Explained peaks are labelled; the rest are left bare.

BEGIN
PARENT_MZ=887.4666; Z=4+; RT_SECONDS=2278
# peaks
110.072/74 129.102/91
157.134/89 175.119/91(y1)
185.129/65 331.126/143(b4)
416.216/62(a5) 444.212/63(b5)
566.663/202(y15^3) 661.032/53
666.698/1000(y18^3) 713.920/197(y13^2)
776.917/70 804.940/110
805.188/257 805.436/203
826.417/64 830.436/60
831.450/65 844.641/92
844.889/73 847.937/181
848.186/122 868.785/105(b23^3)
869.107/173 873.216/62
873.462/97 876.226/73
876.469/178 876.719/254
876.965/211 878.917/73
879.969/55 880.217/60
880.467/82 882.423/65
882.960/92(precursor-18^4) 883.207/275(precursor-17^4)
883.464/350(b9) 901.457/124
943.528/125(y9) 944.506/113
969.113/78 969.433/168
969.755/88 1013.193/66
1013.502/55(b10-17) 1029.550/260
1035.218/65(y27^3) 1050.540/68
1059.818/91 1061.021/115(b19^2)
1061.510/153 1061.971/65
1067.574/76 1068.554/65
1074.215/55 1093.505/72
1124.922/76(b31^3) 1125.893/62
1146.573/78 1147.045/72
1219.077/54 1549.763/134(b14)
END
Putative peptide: SGGELPTQLFRFTDQGDRDITIRPELTASLGR - 0.90
Modifications: none
Elemental formula: C153H248N46O51
Theoretical neutral mass: 3545.8227 Da
Precursor mass error: +4.1 ppm
Explained intensity: 39%
Backbone bonds with an ion: 8 of 31
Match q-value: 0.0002
Protein: Histidine--tRNA ligase (Amuc_1397, B2UKU8)
Organism: Akkermansia muciniphila
Neutral mass: 3545.837 Da
Residues the ladder does not order: S1-E4, P6-L9, F10-D14, Q15-D17, R18-D19, I20-R23, P24-G31

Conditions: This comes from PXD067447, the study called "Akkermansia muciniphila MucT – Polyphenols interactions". The sample is from Akkermansia muciniphila ATCC BAA-835. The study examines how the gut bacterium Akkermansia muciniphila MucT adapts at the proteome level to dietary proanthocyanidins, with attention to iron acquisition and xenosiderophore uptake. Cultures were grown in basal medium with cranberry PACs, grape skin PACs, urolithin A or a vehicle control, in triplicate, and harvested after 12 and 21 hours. The sample: strain: MucT (ATCC BAA-835); material: cells; medium: basal medium; treatment: vehicle control; time: 12 h. Protein cleavage by trypsin. MS2 spectra: HCD, acquired on Orbitrap Exploris 480.